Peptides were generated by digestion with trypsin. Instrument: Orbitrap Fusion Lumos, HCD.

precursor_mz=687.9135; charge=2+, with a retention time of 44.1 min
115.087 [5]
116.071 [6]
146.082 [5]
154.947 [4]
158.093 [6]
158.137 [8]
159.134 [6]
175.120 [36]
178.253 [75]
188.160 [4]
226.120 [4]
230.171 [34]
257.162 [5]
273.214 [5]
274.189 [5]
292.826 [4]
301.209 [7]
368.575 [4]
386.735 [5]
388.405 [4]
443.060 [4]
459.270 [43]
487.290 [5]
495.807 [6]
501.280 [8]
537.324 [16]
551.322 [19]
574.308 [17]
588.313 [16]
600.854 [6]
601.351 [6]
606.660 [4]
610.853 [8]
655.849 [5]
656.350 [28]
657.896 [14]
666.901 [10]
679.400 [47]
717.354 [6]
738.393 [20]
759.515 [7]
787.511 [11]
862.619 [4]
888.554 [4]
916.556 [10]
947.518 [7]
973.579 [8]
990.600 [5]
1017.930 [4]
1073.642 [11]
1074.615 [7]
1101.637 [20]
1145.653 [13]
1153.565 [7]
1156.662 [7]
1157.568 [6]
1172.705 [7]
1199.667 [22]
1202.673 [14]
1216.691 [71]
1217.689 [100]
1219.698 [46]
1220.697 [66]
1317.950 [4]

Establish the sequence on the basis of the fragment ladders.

The precursor appears at m/z 687.9135 with charge 2+; its neutral mass is 1373.812 Da.

Stepping through the y ions from the C-terminus, beginning from water plus a proton (19.018):
y1 175.120: +156.102 = R
y2 274.189: +99.069 = V
y4 459.270: +185.081 = a gap that may be A + N, or G + Q (this step gives no order)
y5 588.313: +129.043 = E
y6 717.354: +129.041 = E
y7 1074.615: +357.261 = K(+229.16)
Last y ion to whole peptide (MH+): 300.20 = A with the terminal +229.16

b series read N-terminus first; origin at a proton (1.007):
b1 301.209: +300.202 = A with the terminal +229.16
b3 787.511: +486.302 = a gap that may be E + K(+229.16) (this step gives no order)
b4 916.556: +129.045 = E
b5 973.579: +57.023 = G
b6 1101.637: +128.058 = Q
Last b -> MH+ - H2O (whole peptide): 255.17 = a gap that may be R + V (this step gives no order)

The matched sequence, (tmt)-AK(tmt)EEGQVR, has a theoretical mass of 1373.803 Da.

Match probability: 99%
Peak identities:
| m/z | ion |
|---|---|
| 679.400 | prec-NH3++ |
| 459.270 | y4 |
| 175.120 | y1 |
| 230.171 | cleaved tag |
| 1101.637 | b6 |
| 551.322 | b6++ |
| 588.313 | y5 |
| 787.511 | b3 |
| 1073.642 | a6 |
| 916.556 | b4 |
| 973.579 | b5 |
| 759.515 | a3 |
| 1074.615 | y7 |
| 301.209 | b1 |
| 158.093 | y1-NH3 |
| 601.351 | b7++ 13C |
| 717.354 | y6 |
| 600.854 | b7++ |
| 274.189 | y2 |
| 487.290 | b5++ |
| 257.162 | y2-NH3 |
| 273.214 | a1 |
| 888.554 | a4 |